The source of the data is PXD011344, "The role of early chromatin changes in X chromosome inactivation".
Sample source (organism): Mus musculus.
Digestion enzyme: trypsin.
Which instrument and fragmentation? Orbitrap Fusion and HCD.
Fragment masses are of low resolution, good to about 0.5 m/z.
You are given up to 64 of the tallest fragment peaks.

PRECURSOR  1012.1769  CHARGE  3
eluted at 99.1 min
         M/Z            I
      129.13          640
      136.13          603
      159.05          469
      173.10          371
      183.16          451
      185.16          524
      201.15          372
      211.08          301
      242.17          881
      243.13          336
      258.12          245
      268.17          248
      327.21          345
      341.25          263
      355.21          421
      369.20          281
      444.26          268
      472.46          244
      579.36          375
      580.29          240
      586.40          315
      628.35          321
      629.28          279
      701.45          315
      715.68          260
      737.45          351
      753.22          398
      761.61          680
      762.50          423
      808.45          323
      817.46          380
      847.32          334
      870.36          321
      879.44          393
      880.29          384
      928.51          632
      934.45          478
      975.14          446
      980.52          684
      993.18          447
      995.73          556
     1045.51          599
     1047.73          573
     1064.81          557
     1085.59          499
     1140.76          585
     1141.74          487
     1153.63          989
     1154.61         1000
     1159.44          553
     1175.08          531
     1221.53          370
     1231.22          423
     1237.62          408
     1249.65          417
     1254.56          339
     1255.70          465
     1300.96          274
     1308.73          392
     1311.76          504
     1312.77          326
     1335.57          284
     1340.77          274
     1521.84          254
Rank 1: AAVIPPM(ox)VSCTPCNIPIGTPVSGYALYQR, 0.90
PTMs: oxidation on M7; Theoretical neutral mass: 3033.5126 Da; Protein match: Nuclear receptor corepressor 1 (Ncor1, Q60974); Organism: Mus musculus; Neutral mass: 3033.509 Da; Residues the ladder does not order: A1-V3, P5-T11, P12-I15, P16-I17, P20-S22, G23-A25, L26-R29
Fragment assignments: [(136.13, "imm(Y)"), (242.17, "b3"), (355.21, "b4"), (579.36, "y4"), (761.61, "y14 2+"), (870.36, "y7"), (975.14, "y18 2+"), (1153.63, "y10"), (1254.56, "y11"), (1311.76, "y12"), (1312.77, "y12 isotope"), (1340.77, "y25 2+"), (1521.84, "y14")]